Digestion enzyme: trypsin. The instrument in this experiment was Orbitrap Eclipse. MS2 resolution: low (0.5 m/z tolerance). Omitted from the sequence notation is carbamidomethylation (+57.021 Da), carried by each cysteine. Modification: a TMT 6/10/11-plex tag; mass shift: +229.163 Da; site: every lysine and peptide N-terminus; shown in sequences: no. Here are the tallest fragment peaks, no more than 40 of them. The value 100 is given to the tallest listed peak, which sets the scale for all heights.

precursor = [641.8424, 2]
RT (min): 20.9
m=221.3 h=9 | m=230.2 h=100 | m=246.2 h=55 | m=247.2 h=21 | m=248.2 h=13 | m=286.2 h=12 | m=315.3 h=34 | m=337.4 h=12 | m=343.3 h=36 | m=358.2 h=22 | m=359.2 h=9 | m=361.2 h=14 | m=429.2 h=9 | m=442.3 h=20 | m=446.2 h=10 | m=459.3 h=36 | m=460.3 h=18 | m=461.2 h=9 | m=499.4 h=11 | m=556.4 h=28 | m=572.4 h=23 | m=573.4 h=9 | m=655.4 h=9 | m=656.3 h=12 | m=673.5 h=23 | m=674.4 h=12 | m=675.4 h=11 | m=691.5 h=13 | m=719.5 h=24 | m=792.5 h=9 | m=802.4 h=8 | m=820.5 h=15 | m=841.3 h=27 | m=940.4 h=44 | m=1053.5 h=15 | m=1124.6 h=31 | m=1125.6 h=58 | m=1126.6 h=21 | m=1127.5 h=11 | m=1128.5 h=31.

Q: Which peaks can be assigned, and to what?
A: 286.2 -> y2-NH3, 315.3 -> a1, 343.3 -> b1, 442.3 -> b2, 446.2 -> y3-NH3, 499.4 -> b3, 556.4 -> b4, 691.5 -> a5, 719.5 -> b5, 792.5 -> a6, 802.4 -> b6-H2O, 820.5 -> b6, 841.3 -> y7, 940.4 -> y8

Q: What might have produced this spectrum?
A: IVGGYTCQR (confidence 99%)

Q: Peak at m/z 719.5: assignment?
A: Peak m/z 719.5 -> b5: the first 5 residues (IVGGY), charge 1+.

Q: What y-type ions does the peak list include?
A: y7 and y8.

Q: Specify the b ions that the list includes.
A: b1, b2, b3, b4, b5 and b6.

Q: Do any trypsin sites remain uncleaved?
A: Zero.